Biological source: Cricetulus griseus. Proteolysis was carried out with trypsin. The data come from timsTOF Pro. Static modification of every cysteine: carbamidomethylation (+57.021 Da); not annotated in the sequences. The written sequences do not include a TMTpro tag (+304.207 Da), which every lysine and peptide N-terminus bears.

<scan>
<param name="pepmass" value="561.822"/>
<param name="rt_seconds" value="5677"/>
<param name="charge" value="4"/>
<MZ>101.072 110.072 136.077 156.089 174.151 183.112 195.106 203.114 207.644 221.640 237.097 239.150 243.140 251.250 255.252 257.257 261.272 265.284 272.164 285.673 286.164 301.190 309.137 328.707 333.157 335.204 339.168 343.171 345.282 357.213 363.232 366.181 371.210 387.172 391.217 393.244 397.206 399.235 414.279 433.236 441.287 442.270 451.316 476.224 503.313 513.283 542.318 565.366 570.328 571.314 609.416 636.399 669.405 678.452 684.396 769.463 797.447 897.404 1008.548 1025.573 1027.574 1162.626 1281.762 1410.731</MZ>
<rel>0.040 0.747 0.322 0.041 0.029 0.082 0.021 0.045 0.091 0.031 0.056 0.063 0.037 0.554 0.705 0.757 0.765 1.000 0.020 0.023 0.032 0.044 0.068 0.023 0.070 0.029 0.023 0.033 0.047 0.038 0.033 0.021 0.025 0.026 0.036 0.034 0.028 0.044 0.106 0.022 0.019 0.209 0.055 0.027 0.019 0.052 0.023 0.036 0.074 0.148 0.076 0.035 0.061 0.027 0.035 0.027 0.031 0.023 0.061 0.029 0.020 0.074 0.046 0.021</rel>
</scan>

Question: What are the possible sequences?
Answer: HQVQIDHYLGLANK (99%)

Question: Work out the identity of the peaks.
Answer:
m/z 110.072: immonium H
m/z 136.077: immonium Y
m/z 442.270: b(1)+
m/z 414.279: a(1)+
m/z 1162.626: b(7)+
m/z 570.328: b(2)+
m/z 669.405: b(3)+
m/z 1008.548: b(6)-NH3+
m/z 451.316: y(1)+
m/z 513.283: b(6)++
m/z 399.235: b(4)++
m/z 101.072: immonium Q
m/z 565.366: y(2)+
m/z 636.399: y(3)+
m/z 221.640: b(1)++
m/z 797.447: b(4)+
m/z 1025.573: b(6)+
m/z 335.204: b(3)++
m/z 769.463: a(4)+
m/z 285.673: b(2)++